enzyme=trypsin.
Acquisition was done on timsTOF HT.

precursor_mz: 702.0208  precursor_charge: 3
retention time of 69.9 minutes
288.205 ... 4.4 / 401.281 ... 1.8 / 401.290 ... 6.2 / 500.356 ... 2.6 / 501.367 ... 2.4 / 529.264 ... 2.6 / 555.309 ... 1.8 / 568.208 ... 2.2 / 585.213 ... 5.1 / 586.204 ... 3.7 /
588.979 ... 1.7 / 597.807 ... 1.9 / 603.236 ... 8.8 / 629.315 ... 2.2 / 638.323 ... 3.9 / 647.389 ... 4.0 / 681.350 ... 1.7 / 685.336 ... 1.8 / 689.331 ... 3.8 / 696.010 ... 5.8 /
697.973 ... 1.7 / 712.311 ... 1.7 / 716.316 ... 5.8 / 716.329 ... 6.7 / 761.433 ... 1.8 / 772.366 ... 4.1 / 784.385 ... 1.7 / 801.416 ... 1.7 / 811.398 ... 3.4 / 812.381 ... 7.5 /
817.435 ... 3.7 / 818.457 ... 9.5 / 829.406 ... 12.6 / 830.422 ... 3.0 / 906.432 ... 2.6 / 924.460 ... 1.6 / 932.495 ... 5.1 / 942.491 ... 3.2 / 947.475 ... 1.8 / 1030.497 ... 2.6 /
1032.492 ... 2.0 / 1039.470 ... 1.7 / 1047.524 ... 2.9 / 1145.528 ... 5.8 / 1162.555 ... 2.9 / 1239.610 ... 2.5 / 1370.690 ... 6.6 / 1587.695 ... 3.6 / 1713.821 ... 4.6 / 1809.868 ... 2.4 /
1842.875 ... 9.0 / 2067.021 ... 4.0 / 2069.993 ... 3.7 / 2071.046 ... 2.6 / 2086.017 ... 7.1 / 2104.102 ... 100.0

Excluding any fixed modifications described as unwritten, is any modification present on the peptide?
Yep: oxidation on M15.

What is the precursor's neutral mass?
By the relation M = (m/z − 1.00728) × 3, M is 2103.041 Da.

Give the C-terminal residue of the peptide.
Arginine, written R.

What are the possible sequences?
TGTNNDILLDDNGNM[+15.9949]VILR
Estimated probability: 99%
Also possible: -

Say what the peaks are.
288.205 (y2), 401.290 (y3), 500.356 (y4), 586.204 (b6-17), 603.236 (b6), 629.315 (y11-18^2), 638.323 (y11^2), 647.389 (y5), 696.010 (parent-18^3), 716.316 (b7), 761.433 (y6), 801.416 (y7-17), 811.398 (b8-18), 812.381 (b8-17), 818.457 (y7), 829.406 (b8), 932.495 (y8), 942.491 (b9), 1030.497 (y9-17), 1047.524 (y9), 1145.528 (y10-17), 1162.555 (y10), 1370.690 (y12-18)